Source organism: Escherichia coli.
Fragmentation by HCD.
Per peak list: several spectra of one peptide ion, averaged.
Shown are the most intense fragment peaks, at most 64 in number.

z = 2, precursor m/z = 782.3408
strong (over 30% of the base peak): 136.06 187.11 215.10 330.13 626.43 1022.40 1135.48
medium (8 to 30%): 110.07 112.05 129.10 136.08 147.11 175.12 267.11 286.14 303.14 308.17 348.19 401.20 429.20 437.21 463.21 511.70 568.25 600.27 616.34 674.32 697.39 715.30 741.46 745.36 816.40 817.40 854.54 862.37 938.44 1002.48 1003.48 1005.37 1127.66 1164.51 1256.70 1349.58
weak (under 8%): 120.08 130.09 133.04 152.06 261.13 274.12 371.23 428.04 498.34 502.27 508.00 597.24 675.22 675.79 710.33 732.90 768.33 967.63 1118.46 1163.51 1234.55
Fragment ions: y1 +K 147.11 | y3 +NS 348.19 | y4 +D 463.21 | y5 +H 600.27 | y6 +D 715.30 | y7 +F 862.37 | y8 +C[+57.0215] 1022.40 | y8^2+ 511.70 | y9 +L 1135.48 | y9^2+ 568.25 | y10 +V 1234.55 | y11 +D 1349.58 | b2 +DV 215.10 | b3 +D 330.13 | b4 +V 429.20 | y1-H2O 129.10 | y1-NH3 130.09 | y8-NH3 1005.37 | y9-NH3 1118.46 | a2 187.11 | a4 401.20 | internal LC[+57.0215] 274.12 | Imm-H 110.07 | Imm-F 120.08 | Imm-C(cam) 133.04
Top hit: DVDVLC[+57.0215]FDHDNSK, probability 0.99
Chemical formula: C65H98N18O25S
Protein's organism: Escherichia coli
Residues the ladder does not order: D1-V2, N11-S12